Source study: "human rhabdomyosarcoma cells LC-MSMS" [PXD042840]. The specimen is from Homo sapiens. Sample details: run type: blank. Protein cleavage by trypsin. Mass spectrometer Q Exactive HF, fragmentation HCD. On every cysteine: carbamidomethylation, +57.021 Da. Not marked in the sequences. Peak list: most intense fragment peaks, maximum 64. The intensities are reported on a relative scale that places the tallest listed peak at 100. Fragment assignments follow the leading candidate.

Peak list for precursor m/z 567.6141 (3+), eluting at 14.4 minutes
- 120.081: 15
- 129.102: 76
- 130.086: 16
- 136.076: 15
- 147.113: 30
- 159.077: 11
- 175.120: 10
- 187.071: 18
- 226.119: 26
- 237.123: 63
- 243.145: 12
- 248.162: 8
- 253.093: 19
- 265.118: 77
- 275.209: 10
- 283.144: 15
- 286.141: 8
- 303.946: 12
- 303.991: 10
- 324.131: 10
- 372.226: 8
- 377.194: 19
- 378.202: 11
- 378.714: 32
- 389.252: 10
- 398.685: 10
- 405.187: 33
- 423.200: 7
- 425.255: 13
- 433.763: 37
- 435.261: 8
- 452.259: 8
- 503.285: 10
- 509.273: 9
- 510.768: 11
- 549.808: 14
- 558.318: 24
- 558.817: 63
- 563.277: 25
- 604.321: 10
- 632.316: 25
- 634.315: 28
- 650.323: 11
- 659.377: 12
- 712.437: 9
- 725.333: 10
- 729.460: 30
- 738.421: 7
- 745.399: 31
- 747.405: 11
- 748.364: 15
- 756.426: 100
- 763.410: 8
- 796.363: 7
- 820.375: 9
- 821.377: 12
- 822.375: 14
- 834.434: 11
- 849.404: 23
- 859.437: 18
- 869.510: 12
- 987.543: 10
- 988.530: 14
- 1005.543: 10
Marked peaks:
- y1 +R, 175.120
- y5, 563.277
- y6 +A, 634.315
- y7 +L, 747.405
- y8 +S, 834.434
- b2 +DH, 253.093
- b3 +A, 324.131
- b8, 725.333
- b9 +A, 796.363
- b9^2+, 398.685
Match: DHAATTAGAASLAGGHHR (90%)
Modified residues: none | Precursor error: +3.9 ppm | Intensity explained: 11% | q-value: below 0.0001 | Organism: Homo sapiens | Observed mass: 1699.820 Da | Residues the ladder does not order: D1-H2, A4-G8, G14-H17
Apparently also in the isolation window: TYIPPKGETK (2+, m/z 567.32): y1 147.113, y2 248.162, b2 265.118, b3 378.202, y6 659.377, y7 756.426, y8 869.510